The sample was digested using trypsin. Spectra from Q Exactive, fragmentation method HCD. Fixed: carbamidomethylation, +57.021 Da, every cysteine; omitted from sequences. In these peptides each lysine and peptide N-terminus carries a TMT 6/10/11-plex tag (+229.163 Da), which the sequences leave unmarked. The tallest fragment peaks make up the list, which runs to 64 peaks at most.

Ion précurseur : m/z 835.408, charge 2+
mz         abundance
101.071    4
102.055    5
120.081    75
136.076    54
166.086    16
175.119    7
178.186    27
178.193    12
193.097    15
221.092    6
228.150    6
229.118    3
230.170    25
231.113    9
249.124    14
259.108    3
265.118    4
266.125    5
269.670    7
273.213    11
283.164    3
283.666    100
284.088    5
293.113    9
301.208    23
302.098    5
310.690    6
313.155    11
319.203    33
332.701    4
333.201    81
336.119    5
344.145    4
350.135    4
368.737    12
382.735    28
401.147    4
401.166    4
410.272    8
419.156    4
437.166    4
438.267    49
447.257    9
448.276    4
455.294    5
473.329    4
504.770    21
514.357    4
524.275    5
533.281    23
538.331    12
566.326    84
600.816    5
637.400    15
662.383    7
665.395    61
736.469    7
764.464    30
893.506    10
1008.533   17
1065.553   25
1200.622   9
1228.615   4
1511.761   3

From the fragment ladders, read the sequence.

The precursor has m/z 835.408 and charge 2+, which gives a neutral mass of 1668.801 Da.

b series, reading in from the N-terminus, initial value a proton (1.007):
b1 301.208: +300.201 = A with the terminal +229.16
b2 438.267: +137.059 = H
b3 566.326: +128.059 = Q
b4 665.395: +99.069 = V
b5 764.464: +99.069 = V
b6 893.506: +129.042 = E
b7 1008.533: +115.027 = D
b8 1065.553: +57.020 = G
b9 1228.615: +163.062 = Y
End of the b ladder to MH+ - H2O: 423.18 = a stretch of undetermined residues

These singly charged ions give only part of the sequence: AHQVVEDGY<423.18>.

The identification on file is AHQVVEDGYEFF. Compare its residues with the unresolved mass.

423.18 = EFF (calculated 423.179)
The whole peptide comes to 1668.799 Da, against 1668.801 measured.

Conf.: 99%
Peak identities: 101.071 is immonium Q, 102.055 is immonium E, 120.081 is immonium F, 136.076 is immonium Y, 166.086 is y(1), 193.097 is int. GY-CO, 221.092 is int. GY, 229.118 is int. VE, 230.170 is intact tag, 265.118 is int. YE-CO, 266.125 is int. HQ, 273.213 is a(1), 284.088 is int. EDG-H2O, 293.113 is int. YE, 301.208 is b(1), 302.098 is int. EDG, 313.155 is y(2), 336.119 is int. DGY, 344.145 is int. VED, 350.135 is int. GYE, 401.166 is int. VEDG, 410.272 is a(2), 438.267 is b(2), 447.257 is b(6) 2+, 504.770 is b(7) 2+, 524.275 is b(8)-H2O 2+, 533.281 is b(8) 2+, 538.331 is a(3), 566.326 is b(3), 637.400 is a(4), 665.395 is b(4), 736.469 is a(5), 764.464 is b(5), 893.506 is b(6), 1008.533 is b(7), 1065.553 is b(8), 1200.622 is a(9), 1228.615 is b(9)